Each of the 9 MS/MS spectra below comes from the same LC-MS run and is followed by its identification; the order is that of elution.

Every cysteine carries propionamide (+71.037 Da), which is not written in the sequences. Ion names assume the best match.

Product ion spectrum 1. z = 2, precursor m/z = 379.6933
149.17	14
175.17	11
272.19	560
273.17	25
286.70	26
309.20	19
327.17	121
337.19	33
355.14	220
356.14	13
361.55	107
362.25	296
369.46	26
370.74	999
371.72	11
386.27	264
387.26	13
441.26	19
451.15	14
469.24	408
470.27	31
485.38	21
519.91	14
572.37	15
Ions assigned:
m/z 175.17: y1 +R
m/z 272.19: y2 +P
m/z 386.27: y3 +N
m/z 485.38: y4 +V
m/z 286.70: y5++ +S
m/z 355.14: b4-H2O
m/z 469.24: b5-H2O
m/z 370.74: p-H2O++
m/z 356.14: b4-H2O isotope
m/z 387.26: y3 isotope
Rank 1: EGSVNPR
Conf.: almost certain
Cleavages seen: 5 of 6
From protein: Tyrosine--tRNA ligase (tyrS, Q18C40)
Precursor neutral mass: 757.372 Da
Order not shown by the fragments: E1-G2

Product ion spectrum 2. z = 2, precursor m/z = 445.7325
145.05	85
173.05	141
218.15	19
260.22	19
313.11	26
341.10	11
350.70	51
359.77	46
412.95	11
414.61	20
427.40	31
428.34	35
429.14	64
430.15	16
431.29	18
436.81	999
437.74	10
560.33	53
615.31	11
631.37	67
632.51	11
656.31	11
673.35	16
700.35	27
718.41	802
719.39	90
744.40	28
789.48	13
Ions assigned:
m/z 218.15: y2 +AK
m/z 560.33: y5 +ENV
m/z 631.37: y6 +A
m/z 718.41: y7 +S
m/z 359.77: y7++
m/z 173.05: b2 +TA
m/z 673.35: b7
m/z 744.40: b8 +A
m/z 700.35: y7-H2O
m/z 350.70: y7-H2O++
m/z 313.11: b4-H2O
m/z 145.05: a2
m/z 436.81: p-H2O++
m/z 632.51: y6 isotope
m/z 719.39: y7 isotope
Rank 1: TASAENVAK
Conf.: almost certain
Cleavages seen: 5 of 8
From protein: SpoOJ/ParA/ParB/repB family protein (CD630_09960, Q18AJ7)
Precursor neutral mass: 889.450 Da
Order not shown by the fragments: T1-A2, E5-V7

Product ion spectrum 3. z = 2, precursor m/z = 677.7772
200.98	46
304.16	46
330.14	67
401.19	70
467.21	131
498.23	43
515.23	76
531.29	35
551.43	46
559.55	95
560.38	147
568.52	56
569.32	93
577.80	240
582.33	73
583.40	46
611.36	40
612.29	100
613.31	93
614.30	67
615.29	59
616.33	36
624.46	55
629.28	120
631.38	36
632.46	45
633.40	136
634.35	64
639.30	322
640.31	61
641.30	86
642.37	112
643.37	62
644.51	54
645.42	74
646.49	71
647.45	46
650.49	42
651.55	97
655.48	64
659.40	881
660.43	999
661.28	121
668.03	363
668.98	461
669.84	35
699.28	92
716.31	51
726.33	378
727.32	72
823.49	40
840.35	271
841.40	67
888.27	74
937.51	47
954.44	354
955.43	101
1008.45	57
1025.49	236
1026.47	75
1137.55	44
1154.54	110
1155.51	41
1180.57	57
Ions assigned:
m/z 304.16: y2 +ER
m/z 467.21: y3 +Y
m/z 582.33: y4 +D
m/z 639.30: y5 +G
m/z 726.33: y6 +S
m/z 840.35: y7 +N
m/z 954.44: y8 +N
m/z 1025.49: y9 +A
m/z 1154.54: y10 +E
m/z 577.80: y10++
m/z 642.37: y11++ +E
m/z 200.98: b2 +AE
m/z 330.14: b3 +E
m/z 401.19: b4 +A
m/z 515.23: b5 +N
m/z 629.28: b6 +N
m/z 716.31: b7 +S
m/z 888.27: b9 +GD
m/z 1180.57: b11 +YE
m/z 1008.45: y9-NH3
m/z 1137.55: y10-NH3
m/z 633.40: y11-H2O++
m/z 498.23: b5-NH3
m/z 611.36: b6-H2O
m/z 612.29: b6-NH3
m/z 699.28: b7-NH3
m/z 668.98: p-H2O++
m/z 640.31: y5 isotope
m/z 727.32: y6 isotope
m/z 841.40: y7 isotope
m/z 955.43: y8 isotope
m/z 1026.47: y9 isotope
m/z 1155.51: y10 isotope
Rank 1: AEEANNSGDYER
Conf.: almost certain
Cleavages seen: 11 of 11
From protein: UbiD family decarboxylase (CD630_14350, Q18BV3)
Precursor neutral mass: 1353.540 Da
Order not shown by the fragments: none

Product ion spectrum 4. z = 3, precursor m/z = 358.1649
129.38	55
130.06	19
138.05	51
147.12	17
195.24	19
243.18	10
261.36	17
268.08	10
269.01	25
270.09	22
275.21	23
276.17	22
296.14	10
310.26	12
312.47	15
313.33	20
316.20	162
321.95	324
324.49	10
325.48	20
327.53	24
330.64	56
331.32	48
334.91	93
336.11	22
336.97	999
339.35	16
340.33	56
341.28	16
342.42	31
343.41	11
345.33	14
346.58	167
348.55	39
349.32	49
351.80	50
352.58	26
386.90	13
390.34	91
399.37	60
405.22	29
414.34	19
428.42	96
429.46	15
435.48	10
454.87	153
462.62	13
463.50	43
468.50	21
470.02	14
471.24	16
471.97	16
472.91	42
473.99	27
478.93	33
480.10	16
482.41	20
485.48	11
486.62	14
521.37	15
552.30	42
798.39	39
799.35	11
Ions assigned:
m/z 275.21: y2 +KK
m/z 390.34: y3 +D
m/z 334.91: y5++ +FM
m/z 399.37: y6++ +E
m/z 463.50: y7++ +Q
m/z 405.22: b3 +M[+15.9949]QE
m/z 552.30: b4 +F
m/z 342.42: b5++ +M
m/z 798.39: b6 +D
m/z 454.87: b7-H2O++ or y7-NH3++
m/z 799.35: b6 isotope
Rank 1: M[+15.9949]QEFMDKK
Conf.: almost certain
Cleavages seen: 6 of 7
From protein: Proline--tRNA ligase 2 (proS2, Q18CD7)
Precursor neutral mass: 1071.473 Da
Order not shown by the fragments: none

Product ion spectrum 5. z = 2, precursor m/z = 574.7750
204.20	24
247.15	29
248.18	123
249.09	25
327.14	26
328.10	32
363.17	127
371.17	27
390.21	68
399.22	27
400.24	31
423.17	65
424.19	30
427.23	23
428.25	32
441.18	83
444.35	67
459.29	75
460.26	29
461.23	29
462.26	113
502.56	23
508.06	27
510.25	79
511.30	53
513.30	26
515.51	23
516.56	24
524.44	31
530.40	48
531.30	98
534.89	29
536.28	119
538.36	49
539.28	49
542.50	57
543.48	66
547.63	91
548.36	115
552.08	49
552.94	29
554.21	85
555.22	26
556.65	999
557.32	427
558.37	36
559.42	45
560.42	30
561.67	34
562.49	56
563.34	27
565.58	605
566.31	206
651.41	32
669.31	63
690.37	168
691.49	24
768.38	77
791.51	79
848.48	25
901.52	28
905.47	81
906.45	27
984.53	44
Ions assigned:
m/z 248.18: y2 +TK
m/z 363.17: y3 +D
m/z 462.26: y4 +V
m/z 690.37: y6 +LD
m/z 791.51: y7 +T
m/z 848.48: y8 +G
m/z 905.47: y9 +G
m/z 459.29: b5
m/z 901.52: b9
m/z 441.18: b5-H2O
m/z 554.21: b6-H2O
m/z 669.31: b7-H2O
m/z 768.38: b8-H2O
m/z 984.53: b10-H2O
m/z 565.58: p-H2O++
m/z 460.26: b5 isotope
m/z 691.49: y6 isotope
m/z 906.45: y9 isotope
Rank 1: ENGGTLDVDTK
Conf.: almost certain
Cleavages seen: 7 of 10
From protein: Formate acetyltransferase (plfB, Q189V5)
Precursor neutral mass: 1147.535 Da
Order not shown by the fragments: E1-N2, L6-D7, T10-K11

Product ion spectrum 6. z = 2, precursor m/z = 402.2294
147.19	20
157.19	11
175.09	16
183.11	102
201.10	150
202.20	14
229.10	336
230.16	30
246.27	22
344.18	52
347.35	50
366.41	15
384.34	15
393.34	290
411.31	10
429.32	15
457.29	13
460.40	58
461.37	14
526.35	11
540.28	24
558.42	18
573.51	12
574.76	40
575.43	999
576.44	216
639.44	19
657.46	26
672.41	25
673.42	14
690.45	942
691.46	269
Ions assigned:
m/z 147.19: y1 +K
m/z 246.27: y2 +V
m/z 347.35: y3 +T
m/z 460.40: y4 +L
m/z 575.43: y5 +D
m/z 690.45: y6 +D
m/z 229.10: b2 +ID
m/z 344.18: b3 +D
m/z 457.29: b4 +L
m/z 657.46: b6 +TV
m/z 672.41: y6-H2O
m/z 540.28: b5-H2O
m/z 201.10: a2
m/z 393.34: p-H2O++
m/z 461.37: y4 isotope
m/z 576.44: y5 isotope
m/z 691.46: y6 isotope
Rank 1: IDDLTVK
Conf.: almost certain
Cleavages seen: 6 of 6
From protein: ABC-type transport system, oligopeptide-family solute-binding protein (appA, Q183A6)
Precursor neutral mass: 802.444 Da
Order not shown by the fragments: none

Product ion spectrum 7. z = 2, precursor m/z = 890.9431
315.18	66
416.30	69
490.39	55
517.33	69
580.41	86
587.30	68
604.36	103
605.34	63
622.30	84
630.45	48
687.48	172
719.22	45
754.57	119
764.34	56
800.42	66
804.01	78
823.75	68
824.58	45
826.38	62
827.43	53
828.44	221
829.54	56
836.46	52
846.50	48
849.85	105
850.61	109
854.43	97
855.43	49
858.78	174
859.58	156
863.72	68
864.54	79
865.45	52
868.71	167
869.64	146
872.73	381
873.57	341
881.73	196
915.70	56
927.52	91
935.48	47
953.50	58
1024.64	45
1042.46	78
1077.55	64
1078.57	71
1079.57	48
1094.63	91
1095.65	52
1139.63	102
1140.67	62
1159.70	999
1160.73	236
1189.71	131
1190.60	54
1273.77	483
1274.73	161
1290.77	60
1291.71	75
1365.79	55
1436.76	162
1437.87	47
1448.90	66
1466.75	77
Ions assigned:
m/z 315.18: y3 +PAK
m/z 416.30: y4 +T
m/z 517.33: y5 +T
m/z 630.45: y6 +L
m/z 687.48: y7 +G
m/z 915.70: y9 +DL
m/z 1159.70: y11 +PM[+15.9949]
m/z 580.41: y11++
m/z 1273.77: y12 +N
m/z 1436.76: y13 +Y
m/z 754.57: y14++ +A
m/z 804.01: y15++ +V
m/z 622.30: b6
m/z 1094.63: b10
m/z 1365.79: b13 +GLT
m/z 1466.75: b14 +T
m/z 490.39: b5-H2O
m/z 604.36: b6-H2O
m/z 1077.55: b10-NH3
m/z 953.50: a9
m/z 1095.65: b10 isotope
m/z 1160.73: y11 isotope
m/z 1274.73: y12 isotope
m/z 1437.87: y13 isotope
Rank 1: SSVAYNPM[+15.9949]DLGLTTPAK
Conf.: almost certain
Cleavages seen: 11 of 16
From protein: Cell surface protein cwp84 (cwp84, Q183M1)
Precursor neutral mass: 1779.872 Da
Order not shown by the fragments: P7-M8, D9-L10, P15-K17

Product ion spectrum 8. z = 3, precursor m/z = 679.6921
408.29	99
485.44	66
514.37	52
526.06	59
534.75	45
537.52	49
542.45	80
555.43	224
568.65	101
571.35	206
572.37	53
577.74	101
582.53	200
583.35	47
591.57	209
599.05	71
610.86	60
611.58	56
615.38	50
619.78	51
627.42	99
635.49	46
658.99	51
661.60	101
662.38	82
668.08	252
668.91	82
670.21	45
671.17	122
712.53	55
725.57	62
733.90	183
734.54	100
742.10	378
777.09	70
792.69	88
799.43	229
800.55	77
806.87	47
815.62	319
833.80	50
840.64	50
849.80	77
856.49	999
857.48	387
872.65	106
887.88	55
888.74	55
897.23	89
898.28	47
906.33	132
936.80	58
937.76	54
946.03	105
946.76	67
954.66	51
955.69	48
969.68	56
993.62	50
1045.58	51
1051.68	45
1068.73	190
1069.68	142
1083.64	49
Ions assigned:
m/z 408.29: y3 +NFK
m/z 571.35: y4 +Y
m/z 799.43: y6 +DL
m/z 856.49: y7 +G
m/z 969.68: y8 +I
m/z 1083.64: y10 +GG
m/z 542.45: y10++
m/z 742.10: y14++
m/z 792.69: y15++ +T
m/z 906.33: y17++ +IN
m/z 555.43: b5
m/z 954.66: b9
m/z 1068.73: b11 +GG
m/z 591.57: b12++ +I
m/z 733.90: b15++ +GDL
m/z 815.62: b16++ +Y
m/z 872.65: b17++ +N
m/z 946.03: b18++ +F
m/z 897.23: y17-H2O++
m/z 993.62: b10-H2O
m/z 582.53: b12-H2O++
m/z 572.37: y4 isotope
m/z 800.55: y6 isotope
m/z 857.48: y7 isotope
m/z 1069.68: b11 isotope
Rank 1: ILINTPSSQGGIGDLYNFK
Conf.: almost certain
Cleavages seen: 11 of 18
From protein: Aldehyde-alcohol dehydrogenase (adhE1, Q184F6)
Precursor neutral mass: 2036.054 Da
Order not shown by the fragments: I3-N4, P6-Q9, D14-L15

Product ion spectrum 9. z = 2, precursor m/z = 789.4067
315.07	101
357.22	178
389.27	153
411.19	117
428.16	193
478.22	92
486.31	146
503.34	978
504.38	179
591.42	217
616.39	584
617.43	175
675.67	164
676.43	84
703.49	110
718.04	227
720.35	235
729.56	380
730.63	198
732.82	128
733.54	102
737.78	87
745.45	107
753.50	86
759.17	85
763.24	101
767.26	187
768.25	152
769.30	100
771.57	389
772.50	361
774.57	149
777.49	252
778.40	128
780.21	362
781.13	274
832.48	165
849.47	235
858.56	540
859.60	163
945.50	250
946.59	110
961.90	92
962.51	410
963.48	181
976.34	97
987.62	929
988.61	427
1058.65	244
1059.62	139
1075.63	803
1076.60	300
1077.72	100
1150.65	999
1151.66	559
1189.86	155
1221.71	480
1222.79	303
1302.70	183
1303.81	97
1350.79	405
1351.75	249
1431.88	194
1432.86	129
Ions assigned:
m/z 389.27: y3 +LEK
m/z 503.34: y4 +N
m/z 616.39: y5 +L
m/z 729.56: y6 +I
m/z 858.56: y7 +E
m/z 987.62: y8 +E
m/z 1150.65: y9 +Y
m/z 1221.71: y10 +A
m/z 1350.79: y11 +E
m/z 357.22: b3 +INE
m/z 428.16: b4 +A
m/z 591.42: b5 +Y
m/z 720.35: b6 +E
m/z 849.47: b7 +E
m/z 962.51: b8 +I
m/z 1075.63: b9 +L
m/z 1302.70: b11 +NL
m/z 1431.88: b12 +E
m/z 486.31: y4-NH3
m/z 411.19: b4-NH3
m/z 832.48: b7-NH3
m/z 945.50: b8-NH3
m/z 1058.65: b9-NH3
m/z 780.21: p-H2O++
m/z 504.38: y4 isotope
m/z 617.43: y5 isotope
m/z 730.63: y6 isotope
m/z 859.60: y7 isotope
m/z 946.59: b8-NH3 isotope
m/z 963.48: b8 isotope
m/z 988.61: y8 isotope
m/z 1059.62: b9-NH3 isotope
m/z 1076.60: b9 isotope
m/z 1151.66: y9 isotope
m/z 1222.79: y10 isotope
m/z 1303.81: b11 isotope
m/z 1351.75: y11 isotope
m/z 1432.86: b12 isotope
Rank 1: INEAYEEILNLEK
Conf.: almost certain
Cleavages seen: 11 of 12
From protein: Radical SAM-family protein (CD630_27490, Q183I6)
Precursor neutral mass: 1576.799 Da
Order not shown by the fragments: I1-N2

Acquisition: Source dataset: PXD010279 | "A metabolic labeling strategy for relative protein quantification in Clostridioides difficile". Organism of origin: Clostridioides difficile 630. Experimental condition: strain: 630Δerm; material: cells; extract: cytosolic protein fraction; medium: brain heart infusion (BHI) complex medium; time: late exponential phase; internal standard: 15N-labelled cells grown on 15N-CDCM. The digest was prepared with trypsin. Fragmentation was carried out by CID, with LTQ Orbitrap Velos as the instrument. Fragment m/z values are accurate only to about 0.5.